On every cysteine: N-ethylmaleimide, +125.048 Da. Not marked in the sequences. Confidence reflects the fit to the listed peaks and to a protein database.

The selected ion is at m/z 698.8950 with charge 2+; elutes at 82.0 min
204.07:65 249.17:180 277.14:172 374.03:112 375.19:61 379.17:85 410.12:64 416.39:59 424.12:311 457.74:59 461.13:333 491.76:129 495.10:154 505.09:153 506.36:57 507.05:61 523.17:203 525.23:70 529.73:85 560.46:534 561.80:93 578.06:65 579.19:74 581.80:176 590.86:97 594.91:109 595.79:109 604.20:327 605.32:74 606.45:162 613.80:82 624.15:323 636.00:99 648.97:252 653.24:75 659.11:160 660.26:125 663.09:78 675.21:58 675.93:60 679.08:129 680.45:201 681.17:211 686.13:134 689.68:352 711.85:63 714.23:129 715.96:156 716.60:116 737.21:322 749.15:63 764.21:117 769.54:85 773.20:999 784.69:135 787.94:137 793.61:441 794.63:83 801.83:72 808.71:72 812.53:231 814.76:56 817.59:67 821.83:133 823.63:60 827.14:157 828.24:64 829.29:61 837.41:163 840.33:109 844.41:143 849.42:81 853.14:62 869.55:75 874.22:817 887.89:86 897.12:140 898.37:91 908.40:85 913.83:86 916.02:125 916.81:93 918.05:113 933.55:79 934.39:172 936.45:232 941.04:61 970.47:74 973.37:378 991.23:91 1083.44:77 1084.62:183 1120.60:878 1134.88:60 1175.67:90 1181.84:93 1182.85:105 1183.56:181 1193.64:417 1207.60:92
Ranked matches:
- YIFVTGGVVSGLGK | 99%
Monoisotopic mass: 1395.7762 Da
Precursor mass error: -0.5 ppm
Share of listed intensity explained: 46%
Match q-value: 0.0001
Fragment assignments:
y2	204.07
y4	374.03
y5	461.13
y7	659.11
y9	773.20
y10	874.22
y11	973.37
y12	1120.60
b2	277.14
b3	424.12
b4	523.17
b5	624.15
b6	681.17
b8	837.41
b9	936.45
b12	1193.64
b4-H2O	505.09
b6-H2O	663.09
b12-H2O	1175.67
a2	249.17
a4	495.10
a6	653.24
y6 or y12++	560.46
precursor-H2O++	689.68

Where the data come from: The sample was digested using trypsin. The mass spectrometer used was Orbitrap Fusion Lumos, with CID as the fragmentation method. The fragment scans are low resolution (about ±0.5 m/z).